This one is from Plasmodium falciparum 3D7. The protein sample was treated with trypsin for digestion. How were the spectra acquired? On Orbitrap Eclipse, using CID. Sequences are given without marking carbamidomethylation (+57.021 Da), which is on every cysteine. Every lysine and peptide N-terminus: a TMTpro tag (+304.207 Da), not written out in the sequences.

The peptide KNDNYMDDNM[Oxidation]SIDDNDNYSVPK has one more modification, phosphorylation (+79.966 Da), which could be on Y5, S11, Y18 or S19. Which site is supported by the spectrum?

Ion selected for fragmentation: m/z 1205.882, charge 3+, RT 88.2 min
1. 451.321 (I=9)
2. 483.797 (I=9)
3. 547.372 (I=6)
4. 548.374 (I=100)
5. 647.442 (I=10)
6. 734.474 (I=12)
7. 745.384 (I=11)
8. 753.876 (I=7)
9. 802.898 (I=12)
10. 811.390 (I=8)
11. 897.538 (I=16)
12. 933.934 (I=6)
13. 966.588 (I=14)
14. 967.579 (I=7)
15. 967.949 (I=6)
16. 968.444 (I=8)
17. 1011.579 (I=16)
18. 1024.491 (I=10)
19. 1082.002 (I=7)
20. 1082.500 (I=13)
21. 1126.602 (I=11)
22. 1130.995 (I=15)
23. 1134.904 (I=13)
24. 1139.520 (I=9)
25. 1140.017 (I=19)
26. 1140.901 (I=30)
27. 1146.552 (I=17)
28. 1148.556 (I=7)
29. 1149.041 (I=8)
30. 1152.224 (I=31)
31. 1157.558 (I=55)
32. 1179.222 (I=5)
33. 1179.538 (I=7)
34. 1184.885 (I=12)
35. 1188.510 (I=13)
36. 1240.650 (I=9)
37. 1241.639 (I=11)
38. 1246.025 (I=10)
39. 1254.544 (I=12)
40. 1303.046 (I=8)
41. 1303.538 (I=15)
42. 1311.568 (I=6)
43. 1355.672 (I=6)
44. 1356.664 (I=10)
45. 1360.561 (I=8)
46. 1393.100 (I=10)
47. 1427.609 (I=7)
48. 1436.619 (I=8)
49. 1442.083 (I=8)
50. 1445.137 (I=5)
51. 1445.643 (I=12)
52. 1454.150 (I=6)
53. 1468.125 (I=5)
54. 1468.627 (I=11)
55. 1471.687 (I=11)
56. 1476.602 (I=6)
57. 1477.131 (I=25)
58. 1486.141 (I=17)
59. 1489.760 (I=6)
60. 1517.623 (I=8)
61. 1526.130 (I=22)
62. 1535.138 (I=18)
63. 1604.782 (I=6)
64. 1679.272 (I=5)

Compatible with b7++ at 745.384, b8++ at 802.898 and b8 at 1604.782: S11. Not compatible: Y5. With the modification on S11 there is a fit to y5 at 897.538, y6 at 1011.579 and b13++ at 1130.995; with it on Y18 there is not. y5 at 897.538, y6 at 1011.579 and b13++ at 1130.995 can be matched with the modification on S11, but not with it on S19. Position of the modification: S11. Written out: KNDNYMDDNM[Oxidation]S[Phospho]IDDNDNYSVPK.

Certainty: high
Interpreted peaks: y1 = 451.321, y2 = 548.374, y3 = 647.442, y4 = 734.474, y5 = 897.538, y6 = 1011.579, y7 = 1126.602, y8 = 1240.650, y9 = 1355.672, b3 = 966.588, b3++ = 483.797, b7 = 1489.760, b7++ = 745.384, b8 = 1604.782, b8++ = 802.898, b13++ = 1130.995, b14++ = 1188.510, b16++ = 1303.046, b11-H3PO4++ = 967.949, b12-H3PO4++ = 1024.491, b13-H3PO4++ = 1082.002, b14-H3PO4++ = 1139.520, b19-NH3++ = 1476.602, b20-NH3++ = 1526.130, b11-H3PO4++ 13C = 968.444, b13-H3PO4++ 13C = 1082.500, b14-H3PO4++ 13C = 1140.017, b16++ 13C = 1303.538